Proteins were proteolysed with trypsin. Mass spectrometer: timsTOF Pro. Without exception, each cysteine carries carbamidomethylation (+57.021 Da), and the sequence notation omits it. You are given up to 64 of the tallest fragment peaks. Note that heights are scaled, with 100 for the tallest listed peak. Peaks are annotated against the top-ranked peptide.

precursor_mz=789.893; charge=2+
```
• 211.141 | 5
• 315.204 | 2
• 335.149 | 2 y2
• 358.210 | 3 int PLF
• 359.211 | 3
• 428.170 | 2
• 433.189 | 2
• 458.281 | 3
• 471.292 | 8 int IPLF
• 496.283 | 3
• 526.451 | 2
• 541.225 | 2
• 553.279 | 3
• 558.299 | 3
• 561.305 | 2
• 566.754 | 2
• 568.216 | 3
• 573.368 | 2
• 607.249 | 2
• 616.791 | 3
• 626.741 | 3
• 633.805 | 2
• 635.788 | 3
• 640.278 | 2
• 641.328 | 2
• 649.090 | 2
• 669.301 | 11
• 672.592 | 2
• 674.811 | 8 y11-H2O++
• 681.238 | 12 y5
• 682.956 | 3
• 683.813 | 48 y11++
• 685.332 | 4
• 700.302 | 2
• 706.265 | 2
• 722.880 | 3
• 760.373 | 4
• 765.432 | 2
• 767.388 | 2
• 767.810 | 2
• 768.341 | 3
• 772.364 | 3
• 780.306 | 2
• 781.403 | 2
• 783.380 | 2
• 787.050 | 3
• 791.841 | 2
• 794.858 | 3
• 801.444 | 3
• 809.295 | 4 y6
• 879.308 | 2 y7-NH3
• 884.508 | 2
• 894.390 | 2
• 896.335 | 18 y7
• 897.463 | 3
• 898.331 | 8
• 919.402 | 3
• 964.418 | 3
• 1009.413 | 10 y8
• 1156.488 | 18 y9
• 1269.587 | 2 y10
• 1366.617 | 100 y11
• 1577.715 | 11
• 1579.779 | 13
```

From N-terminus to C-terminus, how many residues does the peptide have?
13 residues.

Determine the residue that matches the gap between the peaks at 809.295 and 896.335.
The difference is 87.040, which corresponds to serine (S), residue mass 87.032.

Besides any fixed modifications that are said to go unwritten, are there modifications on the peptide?
None to report.

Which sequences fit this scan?
#1 VIPLFLSQCGECR	95%